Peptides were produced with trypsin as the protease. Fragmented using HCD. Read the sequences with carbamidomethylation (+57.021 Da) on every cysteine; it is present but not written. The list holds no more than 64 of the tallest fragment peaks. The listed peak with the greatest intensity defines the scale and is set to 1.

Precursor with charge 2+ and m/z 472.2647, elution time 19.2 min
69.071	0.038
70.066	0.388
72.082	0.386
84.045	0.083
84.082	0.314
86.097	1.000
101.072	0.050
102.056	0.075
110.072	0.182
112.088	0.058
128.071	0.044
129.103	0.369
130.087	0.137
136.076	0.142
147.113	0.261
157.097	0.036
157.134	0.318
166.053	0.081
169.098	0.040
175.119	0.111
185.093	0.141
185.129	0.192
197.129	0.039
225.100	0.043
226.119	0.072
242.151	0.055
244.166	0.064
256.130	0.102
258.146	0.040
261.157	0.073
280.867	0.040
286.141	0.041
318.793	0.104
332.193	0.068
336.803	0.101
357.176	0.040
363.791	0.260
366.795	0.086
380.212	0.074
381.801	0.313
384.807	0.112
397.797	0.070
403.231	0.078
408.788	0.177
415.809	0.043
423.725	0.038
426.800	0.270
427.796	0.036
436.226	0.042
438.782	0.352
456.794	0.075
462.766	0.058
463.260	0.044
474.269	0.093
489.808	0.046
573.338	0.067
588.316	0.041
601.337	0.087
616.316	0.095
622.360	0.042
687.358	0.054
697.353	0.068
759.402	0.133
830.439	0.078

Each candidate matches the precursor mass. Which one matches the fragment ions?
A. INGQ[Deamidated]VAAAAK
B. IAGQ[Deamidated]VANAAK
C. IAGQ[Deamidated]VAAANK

The peptide is IAGQ[Deamidated]VAAANK (C).

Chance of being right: 99%
Peak labels:
* 86.10 = immonium L/I
* 72.08 = immonium V
* 129.10 = y1-H2O
* 157.13 = a2
* 84.08 = immonium K-NH3
* 147.11 = y1
* 185.13 = b2
* 130.09 = y1-NH3
* 759.40 = y8
* 474.27 = y5
* 403.23 = y4
* 830.44 = y9
* 261.16 = y2
* 332.19 = y3
* 573.34 = y6
* 242.15 = b3
* 463.26 = parent-H2O^2
* 286.14 = internal GQ[Deamidated]V
* 357.18 = internal AGQ[Deamidated]V